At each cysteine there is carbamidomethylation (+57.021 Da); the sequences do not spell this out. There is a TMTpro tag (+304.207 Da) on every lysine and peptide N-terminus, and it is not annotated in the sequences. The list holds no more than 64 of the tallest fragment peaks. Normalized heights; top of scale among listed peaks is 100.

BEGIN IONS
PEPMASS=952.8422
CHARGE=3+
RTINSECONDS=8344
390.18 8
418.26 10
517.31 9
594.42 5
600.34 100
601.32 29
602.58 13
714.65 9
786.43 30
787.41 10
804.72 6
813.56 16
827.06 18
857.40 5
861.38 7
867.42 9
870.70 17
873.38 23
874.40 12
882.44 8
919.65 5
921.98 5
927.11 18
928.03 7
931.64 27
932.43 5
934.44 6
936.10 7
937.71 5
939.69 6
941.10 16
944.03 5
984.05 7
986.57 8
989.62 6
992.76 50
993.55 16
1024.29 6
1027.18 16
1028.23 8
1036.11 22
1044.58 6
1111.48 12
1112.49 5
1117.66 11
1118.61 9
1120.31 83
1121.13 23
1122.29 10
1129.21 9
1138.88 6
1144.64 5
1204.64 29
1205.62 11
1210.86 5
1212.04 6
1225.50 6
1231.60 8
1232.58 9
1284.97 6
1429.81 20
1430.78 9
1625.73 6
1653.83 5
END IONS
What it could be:
1. IVSAGEQQSPQPVSSALSWPITGGR	99%
Formula: C119[13C]7H203N33[15N]2O40
Calculated monoisotopic mass: 2855.5102 Da
Mass error: -1.9 ppm
Explained intensity: 71%
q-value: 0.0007
Species: Homo sapiens
Precursor neutral mass: 2855.505 Da
Order taken from the database: S3-Q7, P10-Q11, P12-V13, S15-A16, P20-I21, G23-R25
Assignments: 390.18 -> y4, 600.34 -> y6, 786.43 -> y7, 873.38 -> y8, 986.57 -> y9, 1144.64 -> y11, 1231.60 -> y12, 714.65 -> y14(2+), 827.06 -> y16(2+), 870.70 -> y17(2+), 934.44 -> y18(2+), 418.26 -> b1, 517.31 -> b2, 989.62 -> b7, 1117.66 -> b8, 1204.64 -> b9, 1429.81 -> b11, 1625.73 -> b13, 813.56 -> b13(2+), 936.10 -> b16(2+), 992.76 -> b17(2+), 1036.11 -> b18(2+), 1129.21 -> b19(2+), 1284.97 -> b22(2+), 927.11 -> b16-H2O(2+), 1027.18 -> b18-H2O(2+), 1120.31 -> b19-H2O(2+), 601.32 -> y6 iso1, 787.41 -> y7 iso1, 874.40 -> y8 iso1, 1118.61 -> b8 iso1, 1205.62 -> b9 iso1, 1430.78 -> b11 iso1

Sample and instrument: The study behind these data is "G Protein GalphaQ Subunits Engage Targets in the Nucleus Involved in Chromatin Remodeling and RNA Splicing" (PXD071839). Species of origin: Homo sapiens. Sample details: strain: HEK293A; material: cells; extract: streptavidin pulldown of biotinylated proteins; multiplexed conditions: Galphaq(Q209L)-TurboID, Galphaq(wild type)-TurboID, TurboID-CaaX control. Digestion of the proteins employed trypsin. Spectra from Orbitrap Fusion, fragmentation method CID. MS2 resolution: low (0.5 m/z tolerance).